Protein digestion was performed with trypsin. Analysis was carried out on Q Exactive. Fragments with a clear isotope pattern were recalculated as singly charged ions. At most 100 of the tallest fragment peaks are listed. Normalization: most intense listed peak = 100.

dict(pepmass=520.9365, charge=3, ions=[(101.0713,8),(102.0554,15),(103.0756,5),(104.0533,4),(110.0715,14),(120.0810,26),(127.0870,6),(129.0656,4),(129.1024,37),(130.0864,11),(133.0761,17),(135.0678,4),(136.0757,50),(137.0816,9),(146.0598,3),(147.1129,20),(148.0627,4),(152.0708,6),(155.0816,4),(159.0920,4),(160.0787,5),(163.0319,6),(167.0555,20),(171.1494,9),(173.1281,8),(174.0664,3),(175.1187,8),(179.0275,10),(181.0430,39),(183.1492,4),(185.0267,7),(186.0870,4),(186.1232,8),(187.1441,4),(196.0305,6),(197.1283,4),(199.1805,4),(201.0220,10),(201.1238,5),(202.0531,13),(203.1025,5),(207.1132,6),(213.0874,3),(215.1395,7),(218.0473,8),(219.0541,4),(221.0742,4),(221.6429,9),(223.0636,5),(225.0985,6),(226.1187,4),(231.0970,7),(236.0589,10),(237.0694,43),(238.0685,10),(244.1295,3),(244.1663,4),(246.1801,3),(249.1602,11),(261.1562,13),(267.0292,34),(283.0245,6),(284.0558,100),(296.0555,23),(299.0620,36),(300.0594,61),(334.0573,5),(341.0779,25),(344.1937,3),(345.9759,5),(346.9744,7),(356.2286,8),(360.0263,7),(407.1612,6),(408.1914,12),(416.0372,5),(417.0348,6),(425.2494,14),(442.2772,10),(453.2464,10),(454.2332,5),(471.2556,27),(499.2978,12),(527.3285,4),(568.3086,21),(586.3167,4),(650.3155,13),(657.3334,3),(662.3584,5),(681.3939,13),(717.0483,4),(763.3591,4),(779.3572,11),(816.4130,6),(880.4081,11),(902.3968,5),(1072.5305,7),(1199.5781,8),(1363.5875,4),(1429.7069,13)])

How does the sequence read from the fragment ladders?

The neutral mass is 1559.788 Da for the 3+ precursor at m/z 520.9365.

The y series goes from the C-terminus, and its starting value is water plus a proton (19.018):
y1 147.1129: +128.0951 = K
y2 261.1562: +114.0433 = N
y3 408.1914: +147.0352 = M(+15.99)
y5 650.3155: +242.1241 = a gap consistent with E + L/I, or K + N
y6 779.3572: +129.0417 = E
y7 880.4081: +101.0509 = T
The last y ion falls 680.39 short of MH+, which corresponds to an unassigned stretch

b ions: N-terminus first, starting mass one proton (1.007):
b? 356.2286: +355.2213 = an unassigned stretch
b? 471.2556: +115.0270 = D
b? 568.3086: +97.0530 = P
b? 681.3939: +113.0853 = L/I

These singly charged ions give only part of the sequence: {355.2213}DPLTE{242.1241}M(ox)NK. Mass does not tell L from I, so L stands for either.

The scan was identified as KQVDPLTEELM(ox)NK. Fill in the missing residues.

KQV accounts for the 355.2213 gap (calc. 355.222).
EL accounts for the 242.1241 gap (calc. 242.127).
Calculated mass 1559.787 Da; observed 1559.788 Da.

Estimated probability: 99%
Ion assignments: immonium Q (101.0713) | immonium E (102.0554) | immonium M (104.0533) | b2-H2O++ (120.0810) | y1-H2O (129.1024) | y1-NH3 (130.0864) | y1 (147.1129) | y2-NH3 (244.1295) | y2 (261.1562) | y3-CH4SO (344.1937) | b3 (356.2286) | y3 (408.1914) | b4-H2O (453.2464) | b4-NH3 (454.2332) | b4 (471.2556) | b5 (568.3086) | y5-CH4SO (586.3167) | y5 (650.3155) | b6 (681.3939) | y6 (779.3572) | y7-CH4SO (816.4130) | y7 (880.4081) | y9-H2O (1072.5305)